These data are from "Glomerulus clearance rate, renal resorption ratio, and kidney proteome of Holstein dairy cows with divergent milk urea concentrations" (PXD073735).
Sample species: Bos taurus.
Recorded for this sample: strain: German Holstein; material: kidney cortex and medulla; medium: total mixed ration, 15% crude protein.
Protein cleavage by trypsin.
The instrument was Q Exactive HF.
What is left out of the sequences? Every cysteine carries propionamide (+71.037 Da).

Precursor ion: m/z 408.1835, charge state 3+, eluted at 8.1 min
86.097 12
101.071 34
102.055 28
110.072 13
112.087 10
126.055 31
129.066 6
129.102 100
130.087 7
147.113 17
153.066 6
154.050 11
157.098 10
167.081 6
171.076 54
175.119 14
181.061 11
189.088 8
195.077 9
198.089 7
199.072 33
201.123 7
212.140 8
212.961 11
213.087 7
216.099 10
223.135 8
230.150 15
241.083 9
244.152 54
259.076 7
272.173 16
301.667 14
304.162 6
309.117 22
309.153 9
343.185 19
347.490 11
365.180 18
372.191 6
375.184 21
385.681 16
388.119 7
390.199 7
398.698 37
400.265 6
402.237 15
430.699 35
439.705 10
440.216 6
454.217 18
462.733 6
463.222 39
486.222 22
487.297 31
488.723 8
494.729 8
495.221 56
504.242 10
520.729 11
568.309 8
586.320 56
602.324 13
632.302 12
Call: ESQEM[Oxidation]DSRPK
Probability: 99%
Modifications: oxidation on M5; Theoretical neutral mass: 1221.5296 Da; Precursor mass error: -0.7 ppm; Intensity explained: 44%; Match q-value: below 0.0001; Order not fixed by the main ion series: E1-Q3, R8-P9
Peaks accounted for: 101.071 -> imm. Q, 102.055 -> a1, 112.087 -> imm. R-17, 129.102 -> y1-18, 130.087 -> y1-17, 147.113 -> y1, 189.088 -> a2, 199.072 -> b2-18, 244.152 -> y4^2, 301.667 -> y5^2, 343.185 -> y6-64^2, 375.184 -> y6^2, 400.265 -> y3, 430.699 -> y7-18^2, 439.705 -> y7^2, 487.297 -> y4, 494.729 -> y8-18^2, 495.221 -> y8-17^2, 602.324 -> y5